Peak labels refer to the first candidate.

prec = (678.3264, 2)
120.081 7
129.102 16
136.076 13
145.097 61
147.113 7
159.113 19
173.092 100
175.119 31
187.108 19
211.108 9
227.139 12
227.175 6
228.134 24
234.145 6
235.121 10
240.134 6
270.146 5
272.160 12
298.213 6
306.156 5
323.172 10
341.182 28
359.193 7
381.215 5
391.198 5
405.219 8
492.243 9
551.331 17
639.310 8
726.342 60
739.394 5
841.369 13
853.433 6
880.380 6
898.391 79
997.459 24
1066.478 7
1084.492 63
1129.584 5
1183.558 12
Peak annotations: y1 175.12, y4 492.24, y5 639.31, y6 726.34, y7 841.37, y8 898.39, y9 997.46, y10 1084.49, y11 1183.56, b2 173.09, b3 272.16, b4 359.19, y8-H2O 880.38, y10-H2O 1066.48, b4-H2O 341.18, a2 145.10, int(VS-CO) 159.11, int(VS) 187.11, Imm-F 120.08
Best candidate: TAVSVGDSFSTER
Reliability: confident
PTMs: none | Calculated mass: 1354.6365 Da | Intensity explained: 75% | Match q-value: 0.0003 | Protein match: Modulator of DNA gyrase family protein (TDE_1309, Q73N47) | Neutral mass: 1354.638 Da | Residues whose order the peaks leave open: T1-A2, S10-E12
Another precursor seems to contribute: VQYLNGMPHAVK, charge 2, m/z 678.86; its peaks: y1 147.11, b2 228.13, b3 391.20, y5 551.33, y7 739.39, y8 853.43, y10 1129.58

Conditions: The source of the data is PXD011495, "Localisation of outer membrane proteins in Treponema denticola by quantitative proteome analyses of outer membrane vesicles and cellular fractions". The specimen is from Treponema denticola ATCC 35405. Digest: trypsin. Data were collected with HCD fragmentation on Q Exactive.